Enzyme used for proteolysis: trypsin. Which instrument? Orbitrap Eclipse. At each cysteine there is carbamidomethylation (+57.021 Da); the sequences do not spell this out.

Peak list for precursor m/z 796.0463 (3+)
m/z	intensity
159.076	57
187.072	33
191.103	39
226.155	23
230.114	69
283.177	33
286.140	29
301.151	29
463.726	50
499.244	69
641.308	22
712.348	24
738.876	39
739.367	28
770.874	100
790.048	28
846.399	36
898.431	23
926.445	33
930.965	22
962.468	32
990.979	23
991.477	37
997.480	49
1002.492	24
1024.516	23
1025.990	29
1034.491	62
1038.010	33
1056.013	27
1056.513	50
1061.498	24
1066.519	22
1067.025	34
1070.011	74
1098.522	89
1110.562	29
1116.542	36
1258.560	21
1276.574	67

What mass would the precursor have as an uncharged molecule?
2385.117 Da. Working: subtract the proton mass 1.00728 from the m/z, then multiply by 3.

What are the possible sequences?
DAVGPKPM(ox)NALCGGRPGTQGSAGTA
Confidence: almost certain

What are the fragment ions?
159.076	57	a2
187.072	33	b2
191.103	39	y2
226.155	23	internal-PK
230.114	69	y3-H2O
283.177	33	internal-GPK
286.140	29	b3
301.151	29	y4-H2O
463.726	50	b9^2+
499.244	69	b10^2+
641.308	22	n/a
712.348	24	n/a
738.876	39	n/a
739.367	28	n/a
770.874	100	b15^2+
790.048	28	p-H2O^3+
846.399	36	y10
898.431	23	b18^2+
926.445	33	b9
930.965	22	n/a
962.468	32	b19^2+
990.979	23	b20^2+
991.477	37	b20^2+ isotope
997.480	49	b10
1002.492	24	y11
1024.516	23	n/a
1025.990	29	n/a
1034.491	62	b21^2+
1038.010	33	n/a
1056.013	27	n/a
1056.513	50	n/a
1061.498	24	b22-NH3^2+
1066.519	22	n/a
1067.025	34	n/a
1070.011	74	b22^2+
1098.522	89	b23^2+
1110.562	29	b11
1116.542	36	y13
1258.560	21	y14-H2O
1276.574	67	y14

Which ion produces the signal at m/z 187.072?
The peak at m/z 187.072 comes from b2, that is, the first 2 residues (DA), charge 1+.